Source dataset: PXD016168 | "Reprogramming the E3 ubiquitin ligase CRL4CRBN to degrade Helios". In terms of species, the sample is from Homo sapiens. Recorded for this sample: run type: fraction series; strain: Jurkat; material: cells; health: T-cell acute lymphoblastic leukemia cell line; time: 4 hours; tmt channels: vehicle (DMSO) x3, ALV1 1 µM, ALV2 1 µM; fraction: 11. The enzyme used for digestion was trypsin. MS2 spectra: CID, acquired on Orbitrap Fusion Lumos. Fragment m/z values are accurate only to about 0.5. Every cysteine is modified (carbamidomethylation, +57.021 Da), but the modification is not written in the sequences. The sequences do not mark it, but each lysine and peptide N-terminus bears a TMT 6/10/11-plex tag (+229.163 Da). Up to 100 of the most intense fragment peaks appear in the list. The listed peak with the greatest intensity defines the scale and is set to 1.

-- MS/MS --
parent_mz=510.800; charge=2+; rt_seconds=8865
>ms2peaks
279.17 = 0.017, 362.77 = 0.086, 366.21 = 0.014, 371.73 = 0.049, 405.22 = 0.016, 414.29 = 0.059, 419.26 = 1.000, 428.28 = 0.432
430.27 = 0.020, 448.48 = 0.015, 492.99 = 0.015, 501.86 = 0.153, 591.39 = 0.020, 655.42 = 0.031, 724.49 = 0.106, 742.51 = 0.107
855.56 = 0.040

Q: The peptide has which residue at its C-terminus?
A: Residue: phenylalanine (F).

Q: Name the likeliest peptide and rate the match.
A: VTPQSLF
P(correct): 0.99

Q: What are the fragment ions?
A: 279.17 [y2] | 366.21 [y3] | 430.27 [b2] | 501.86 [precursor-H2O++] | 655.42 [b4] | 724.49 [b5-H2O] | 742.51 [b5] | 855.56 [b6]